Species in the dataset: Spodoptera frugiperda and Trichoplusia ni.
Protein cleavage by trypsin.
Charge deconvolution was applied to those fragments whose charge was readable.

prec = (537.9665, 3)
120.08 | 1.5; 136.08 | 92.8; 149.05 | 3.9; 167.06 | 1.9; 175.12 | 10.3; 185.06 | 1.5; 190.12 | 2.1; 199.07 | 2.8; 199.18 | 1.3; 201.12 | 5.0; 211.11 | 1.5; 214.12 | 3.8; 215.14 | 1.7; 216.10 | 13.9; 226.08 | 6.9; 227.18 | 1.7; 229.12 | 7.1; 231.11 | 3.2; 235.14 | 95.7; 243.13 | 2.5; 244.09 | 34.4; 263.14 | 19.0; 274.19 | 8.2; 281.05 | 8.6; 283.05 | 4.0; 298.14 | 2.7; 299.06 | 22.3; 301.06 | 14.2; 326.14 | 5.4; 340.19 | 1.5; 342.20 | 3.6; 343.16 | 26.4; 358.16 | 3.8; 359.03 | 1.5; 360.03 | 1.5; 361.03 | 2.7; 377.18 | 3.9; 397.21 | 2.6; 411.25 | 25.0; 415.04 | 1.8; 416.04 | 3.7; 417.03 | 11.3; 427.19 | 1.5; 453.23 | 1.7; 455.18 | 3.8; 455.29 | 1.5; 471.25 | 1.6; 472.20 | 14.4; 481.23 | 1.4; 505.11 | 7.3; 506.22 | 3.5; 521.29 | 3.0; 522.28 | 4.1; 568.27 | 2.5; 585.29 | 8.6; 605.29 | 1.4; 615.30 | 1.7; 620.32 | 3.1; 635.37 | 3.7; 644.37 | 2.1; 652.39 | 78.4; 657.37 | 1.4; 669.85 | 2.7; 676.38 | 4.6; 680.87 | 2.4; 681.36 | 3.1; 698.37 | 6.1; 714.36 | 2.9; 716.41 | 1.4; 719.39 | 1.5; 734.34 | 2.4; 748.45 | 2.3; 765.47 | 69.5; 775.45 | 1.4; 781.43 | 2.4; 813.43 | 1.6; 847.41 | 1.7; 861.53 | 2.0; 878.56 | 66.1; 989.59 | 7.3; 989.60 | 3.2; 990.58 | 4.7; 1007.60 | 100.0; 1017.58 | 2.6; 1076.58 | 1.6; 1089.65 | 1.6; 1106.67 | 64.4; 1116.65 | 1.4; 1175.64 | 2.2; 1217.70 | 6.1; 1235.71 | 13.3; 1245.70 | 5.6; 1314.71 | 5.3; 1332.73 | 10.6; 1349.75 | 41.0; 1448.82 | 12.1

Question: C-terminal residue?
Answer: Arginine (R).

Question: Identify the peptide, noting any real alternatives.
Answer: YVNEVELLLQHVR
Probability: 0.99
Other possibilities: nothing close

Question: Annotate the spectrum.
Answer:
y8	1007.60
a2	235.14
imm Y	136.08
y5	652.39
y6	765.47
y7	878.56
y9	1106.67
y11	1349.75
internal NE	244.09
internal VNE	343.16
y3	411.25
b2	263.14
internal NEVE	472.20
internal NE-CO	216.10
y10	1235.71
y12	1448.82
y11-NH3	1332.73
y1	175.12
y2	274.19
y8-H2O	989.59
internal EV	229.12
internal NE-H2O	226.08
y10-H2O	1217.70
internal EV-CO	201.12
y8-NH3	990.58
y4-NH3	522.28
b3	377.18
internal EVE	358.16
internal VN	214.12
y5-NH3	635.37
internal VEL	342.20
b4	506.22
b11++	669.85
internal EL	243.13
b6	734.34
y6-NH3	748.45
y7-NH3	861.53
internal LL	227.18
internal EL-CO	215.14
y9-NH3	1089.65
internal EVEL	471.25
b12++	719.39
internal VELL	455.29
internal EV-H2O	211.11
b5	605.29
internal LL-CO	199.18